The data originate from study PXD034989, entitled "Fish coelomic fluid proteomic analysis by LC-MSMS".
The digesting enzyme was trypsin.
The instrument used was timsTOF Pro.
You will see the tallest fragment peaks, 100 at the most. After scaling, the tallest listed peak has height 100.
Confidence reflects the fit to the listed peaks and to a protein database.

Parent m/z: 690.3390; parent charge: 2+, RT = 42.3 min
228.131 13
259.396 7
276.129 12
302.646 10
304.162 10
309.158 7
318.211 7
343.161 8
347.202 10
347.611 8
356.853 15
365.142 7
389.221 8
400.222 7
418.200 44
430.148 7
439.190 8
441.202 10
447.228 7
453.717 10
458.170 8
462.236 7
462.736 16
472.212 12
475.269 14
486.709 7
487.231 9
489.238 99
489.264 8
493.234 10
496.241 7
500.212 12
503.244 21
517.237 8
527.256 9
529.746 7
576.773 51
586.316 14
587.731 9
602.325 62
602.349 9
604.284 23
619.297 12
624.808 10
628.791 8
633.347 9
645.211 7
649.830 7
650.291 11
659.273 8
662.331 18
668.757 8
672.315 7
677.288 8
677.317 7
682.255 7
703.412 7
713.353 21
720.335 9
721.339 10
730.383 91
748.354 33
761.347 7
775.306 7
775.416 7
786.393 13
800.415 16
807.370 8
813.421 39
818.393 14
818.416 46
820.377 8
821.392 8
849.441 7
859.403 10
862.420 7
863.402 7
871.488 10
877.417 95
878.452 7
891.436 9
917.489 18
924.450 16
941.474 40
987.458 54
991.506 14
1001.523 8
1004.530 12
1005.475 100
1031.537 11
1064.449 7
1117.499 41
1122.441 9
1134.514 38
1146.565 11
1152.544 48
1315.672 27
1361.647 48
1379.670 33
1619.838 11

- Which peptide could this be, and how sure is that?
  GGLFQM[Oxidation]QIANER [99%]

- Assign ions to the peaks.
  228.131: b3 | 304.162: y2 | 418.200: y3 | 472.212: y4-NH3 | 489.238: y4 | 503.244: y8²⁺ | 576.773: y9²⁺ | 602.325: y5 | 624.808: y10-NH3²⁺ | 650.291: b6 | 713.353: y6-NH3 | 730.383: y6 | 813.421: y7-CH4SO | 859.403: y7-H2O | 877.417: y7 | 891.436: b8 | 941.474: y8-CH4SO | 987.458: y8-H2O | 1005.475: y8 | 1134.514: y9-H2O | 1152.544: y9 | 1379.670: p

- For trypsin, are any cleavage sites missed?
  It has none.